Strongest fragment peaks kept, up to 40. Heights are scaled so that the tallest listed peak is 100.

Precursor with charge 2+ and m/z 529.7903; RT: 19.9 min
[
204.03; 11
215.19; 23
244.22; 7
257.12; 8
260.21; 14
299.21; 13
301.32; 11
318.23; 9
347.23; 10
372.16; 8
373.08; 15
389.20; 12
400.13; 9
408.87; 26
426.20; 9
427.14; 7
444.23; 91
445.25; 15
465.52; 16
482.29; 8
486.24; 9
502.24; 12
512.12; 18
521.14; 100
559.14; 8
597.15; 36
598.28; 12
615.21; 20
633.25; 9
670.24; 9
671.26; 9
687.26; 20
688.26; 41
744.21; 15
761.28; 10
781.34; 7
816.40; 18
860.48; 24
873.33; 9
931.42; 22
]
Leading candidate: EIKEDPSLK
Conf.: very high
Next best: none
Modifications: none
Chemical formula: C46H79N11O17
Calculated monoisotopic mass: 1057.5655 Da
Error: +0.5 ppm
Cleavages seen: 7 of 8
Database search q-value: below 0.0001
Protein's organism: Bacillus subtilis
Ions assigned: 215.19 is a2, 260.21 is y2, 347.23 is y3, 408.87 is y7++, 426.20 is y4-H2O, 444.23 is y4, 445.25 is y4 isotope, 465.52 is y8++, 482.29 is b4-H2O, 521.14 is p-H2O++, 559.14 is y5, 597.15 is b5-H2O, 598.28 is b5-H2O isotope, 615.21 is b5, 671.26 is y6-NH3, 688.26 is y6, 781.34 is b7-H2O, 816.40 is y7

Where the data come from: The sample material stems from Bacillus subtilis subsp. subtilis NCIB 3610 = ATCC 6051 = DSM 10. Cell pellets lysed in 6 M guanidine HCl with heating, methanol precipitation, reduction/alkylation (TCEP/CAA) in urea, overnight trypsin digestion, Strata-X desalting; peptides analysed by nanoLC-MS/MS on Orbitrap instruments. Sample conditions: strain: NCIB 3610; material: pellicle biofilm cells; time: 32 h. The proteins had been digested by trypsin. Ion dissociation was performed by HCD. Fragment tolerance: 0.5 m/z.